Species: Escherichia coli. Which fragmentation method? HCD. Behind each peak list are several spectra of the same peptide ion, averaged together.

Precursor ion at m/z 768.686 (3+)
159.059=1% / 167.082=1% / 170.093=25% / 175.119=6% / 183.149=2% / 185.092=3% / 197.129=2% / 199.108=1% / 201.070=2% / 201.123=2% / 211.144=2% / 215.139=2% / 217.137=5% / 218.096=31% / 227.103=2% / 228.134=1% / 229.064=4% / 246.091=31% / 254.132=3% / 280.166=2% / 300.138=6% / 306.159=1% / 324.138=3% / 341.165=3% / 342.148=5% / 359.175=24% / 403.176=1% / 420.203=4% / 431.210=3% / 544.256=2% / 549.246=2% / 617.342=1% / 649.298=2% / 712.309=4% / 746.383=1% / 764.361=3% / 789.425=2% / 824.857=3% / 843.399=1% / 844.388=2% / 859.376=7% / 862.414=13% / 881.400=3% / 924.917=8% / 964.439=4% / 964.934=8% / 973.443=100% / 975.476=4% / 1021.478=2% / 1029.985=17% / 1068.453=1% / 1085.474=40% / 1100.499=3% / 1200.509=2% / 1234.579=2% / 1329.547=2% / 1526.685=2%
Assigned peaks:
* 175.119 = y1+
* 306.159 = y2+
* 420.203 = y3+
* 549.246 = y4+
* 712.309 = y5+
* 859.376 = y6+
* 1085.474 = y8+
* 1200.509 = y9+
* 1329.547 = y10+
* 824.857 = y12++
* 881.400 = y13++
* 924.917 = y14++
* 973.443 = y15++
* 649.298 = y15+++
* 1029.985 = y16++
* 246.091 = b2+
* 359.175 = b3+
* 403.176 = y3-NH3+
* 1068.453 = y8-NH3+
* 964.439 = y15-H2O++
* 964.934 = y15-NH3++
* 1021.478 = y16-NH3++
* 229.064 = b2-NH3+
* 341.165 = b3-H2O+
* 342.148 = b3-NH3+
* 218.096 = a2+
* 167.082 = int. PS-H2O
* 183.149 = int. LP-CO
* 185.092 = int. PS
* 199.108 = int. PE-CO
* 201.123 = int. SL
* 211.144 = int. LP
* 227.103 = int. PE
* 617.342 = int. PSLYR
* 746.383 = int. PSLYRE
Possible peptides: {"NMLPSLYREDPEFYENMR": "99%"}
Formula: C101H150N26O32S2
Calculated mass: 2303.0351 Da
Share of listed intensity explained: 79%
Protein's organism: Escherichia coli